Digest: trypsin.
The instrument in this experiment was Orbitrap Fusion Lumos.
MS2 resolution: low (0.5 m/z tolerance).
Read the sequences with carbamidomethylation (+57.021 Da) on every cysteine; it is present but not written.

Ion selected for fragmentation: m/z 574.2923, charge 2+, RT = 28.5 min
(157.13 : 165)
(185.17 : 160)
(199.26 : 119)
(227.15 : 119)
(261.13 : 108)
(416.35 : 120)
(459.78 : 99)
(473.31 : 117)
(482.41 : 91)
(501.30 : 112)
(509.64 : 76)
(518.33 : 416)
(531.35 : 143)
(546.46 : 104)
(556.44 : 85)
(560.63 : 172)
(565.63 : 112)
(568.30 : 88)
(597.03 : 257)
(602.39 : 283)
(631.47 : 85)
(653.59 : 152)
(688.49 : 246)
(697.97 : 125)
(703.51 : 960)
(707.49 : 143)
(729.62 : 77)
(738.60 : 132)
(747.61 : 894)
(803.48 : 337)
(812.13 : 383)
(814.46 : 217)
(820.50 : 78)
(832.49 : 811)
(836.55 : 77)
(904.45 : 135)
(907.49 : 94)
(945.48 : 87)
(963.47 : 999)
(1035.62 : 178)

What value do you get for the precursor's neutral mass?
From (m/z − 1.00728) × 2 we get 1146.570 Da.

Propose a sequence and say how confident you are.
ALMETADQLR - very strong

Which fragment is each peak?
y8 at 963.47, y6 at 703.51, y7 at 832.49, a5 at 518.33, y5 at 602.39, y7-18 at 814.46, y1-18 or a2 at 157.13, b2 at 185.17, y4 at 531.35, y3 at 416.35, y8-18^2 at 473.31, prec-18^2 at 565.63, b5 at 546.46, y8^2 at 482.41, y8-18 or a9 at 945.48

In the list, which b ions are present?
b2 and b5.

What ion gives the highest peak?
The ion observed at m/z 963.47 is y8. It represents the last 8 residues (METADQLR), charge 1+.